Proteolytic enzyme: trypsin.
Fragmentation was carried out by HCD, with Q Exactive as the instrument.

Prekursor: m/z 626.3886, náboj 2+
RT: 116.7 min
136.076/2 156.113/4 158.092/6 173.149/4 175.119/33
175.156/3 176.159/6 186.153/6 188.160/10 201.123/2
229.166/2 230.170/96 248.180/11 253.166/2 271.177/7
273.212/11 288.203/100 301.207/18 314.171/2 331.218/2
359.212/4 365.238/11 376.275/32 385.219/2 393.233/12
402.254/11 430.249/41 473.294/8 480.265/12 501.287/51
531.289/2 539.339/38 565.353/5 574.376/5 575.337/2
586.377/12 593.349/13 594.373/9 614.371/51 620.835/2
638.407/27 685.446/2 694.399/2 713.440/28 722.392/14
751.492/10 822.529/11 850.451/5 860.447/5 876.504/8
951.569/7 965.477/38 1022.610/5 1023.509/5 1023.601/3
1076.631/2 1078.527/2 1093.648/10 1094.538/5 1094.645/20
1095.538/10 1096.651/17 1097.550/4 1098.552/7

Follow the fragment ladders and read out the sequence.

The 2+ precursor at m/z 626.3886 corresponds to a neutral mass of 1250.763 Da.

Series: y; read from: C-terminus; start: water plus a proton (19.018):
y1 376.275: +357.257 = K(+229.16)
y2 539.339: +163.064 = Y
y3 638.407: +99.068 = V
y4 751.492: +113.085 = L/I
y5 822.529: +71.037 = A
y6 951.569: +129.040 = E
Gap from the last y ion to MH+: 300.20 = A with the terminal +229.16

b series (read from the N-terminus; start 1.007, a proton):
b1 301.207: +300.200 = A with the terminal +229.16
b2 430.249: +129.042 = E
b3 501.287: +71.038 = A
b4 614.371: +113.084 = L/I
b5 713.440: +99.069 = V
b6 876.504: +163.064 = Y
From the end of the b ladder to the whole peptide (MH+, less water): 357.26 = K(+229.16)

For the matched peptide, (+229.16)-AEAIVYK(+229.16), the calculated mass is 1250.764 Da. Caveat: nothing in these steps tells L from I.

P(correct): 99%
Interpreted peaks: imm. Y = 136.08 | tag ion = 230.17 | a1 = 273.21 | b1 = 301.21 | internal EAI = 314.17 | y1 = 376.28 | a2 = 402.25 | b2 = 430.25 | a3 = 473.29 | b3 = 501.29 | y2 = 539.34 | a4 = 586.38 | b4 = 614.37 | y3 = 638.41 | a5 = 685.45 | b5 = 713.44 | y4 = 751.49 | y5 = 822.53 | b6 = 876.50 | y6 = 951.57